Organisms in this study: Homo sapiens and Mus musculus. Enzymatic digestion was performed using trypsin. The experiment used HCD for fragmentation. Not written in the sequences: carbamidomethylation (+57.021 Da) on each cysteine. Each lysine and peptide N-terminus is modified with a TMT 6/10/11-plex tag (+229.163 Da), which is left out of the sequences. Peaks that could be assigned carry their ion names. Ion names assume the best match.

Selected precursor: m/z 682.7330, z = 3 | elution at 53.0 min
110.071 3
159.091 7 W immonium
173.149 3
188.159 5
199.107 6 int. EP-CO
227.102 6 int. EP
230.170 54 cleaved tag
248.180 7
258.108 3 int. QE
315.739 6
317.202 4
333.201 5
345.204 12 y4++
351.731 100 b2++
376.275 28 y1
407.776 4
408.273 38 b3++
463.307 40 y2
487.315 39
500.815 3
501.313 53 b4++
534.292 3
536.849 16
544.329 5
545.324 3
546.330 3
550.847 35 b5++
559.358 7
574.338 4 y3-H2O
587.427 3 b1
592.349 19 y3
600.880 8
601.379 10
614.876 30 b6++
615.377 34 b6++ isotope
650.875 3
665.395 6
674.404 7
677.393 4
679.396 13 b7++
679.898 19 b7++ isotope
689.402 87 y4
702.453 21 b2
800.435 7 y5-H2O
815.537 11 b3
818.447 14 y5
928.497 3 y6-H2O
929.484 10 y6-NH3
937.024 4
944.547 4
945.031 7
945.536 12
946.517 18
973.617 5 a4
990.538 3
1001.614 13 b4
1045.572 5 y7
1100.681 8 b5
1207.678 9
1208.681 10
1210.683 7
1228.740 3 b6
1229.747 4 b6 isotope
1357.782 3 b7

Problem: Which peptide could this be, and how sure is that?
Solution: KDIWVQEPESK [almost certain, 99%]